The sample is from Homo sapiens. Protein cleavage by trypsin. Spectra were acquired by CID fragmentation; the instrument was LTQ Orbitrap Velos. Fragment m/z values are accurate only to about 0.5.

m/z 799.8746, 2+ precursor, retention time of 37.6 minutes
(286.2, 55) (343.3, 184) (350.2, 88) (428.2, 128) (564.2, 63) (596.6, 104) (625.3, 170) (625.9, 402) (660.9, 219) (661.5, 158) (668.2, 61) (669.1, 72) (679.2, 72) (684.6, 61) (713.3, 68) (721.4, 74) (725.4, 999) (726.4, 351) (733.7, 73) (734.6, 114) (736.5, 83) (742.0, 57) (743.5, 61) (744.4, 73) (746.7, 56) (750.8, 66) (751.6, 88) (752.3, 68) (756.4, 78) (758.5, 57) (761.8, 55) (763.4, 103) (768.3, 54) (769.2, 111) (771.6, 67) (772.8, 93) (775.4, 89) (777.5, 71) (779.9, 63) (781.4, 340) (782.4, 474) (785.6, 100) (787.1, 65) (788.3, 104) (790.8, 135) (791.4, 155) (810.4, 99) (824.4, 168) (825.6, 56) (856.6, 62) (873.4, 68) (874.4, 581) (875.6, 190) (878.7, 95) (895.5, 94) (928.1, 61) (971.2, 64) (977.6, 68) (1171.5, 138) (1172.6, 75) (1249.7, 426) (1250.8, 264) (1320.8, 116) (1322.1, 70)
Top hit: M(ox)MAPQEAVPAEPSPK
ID confidence: 60%
Lower-ranked matches: MM(ox)APQEAVPAEPSPK, probability 40%
The site of the modification is ambiguous.
Protein's organism: Homo sapiens | Observed mass: 1597.735 Da
Interpreted peaks, taking the likeliest candidate: 350.2 (b3+), 428.2 (y4+), 625.3 (y12++), 660.9 (y13++), 725.4 (y7+), 726.4 (y7+ 13C), 775.4 (b7+), 790.8 (precursor-H2O++), 824.4 (y8+), 825.6 (y8+ 13C), 874.4 (b8+), 875.6 (b8+ 13C), 895.5 (y9+), 1171.5 (b11+), 1172.6 (b11+ 13C), 1249.7 (y12+), 1250.8 (y12+ 13C), 1320.8 (y13+)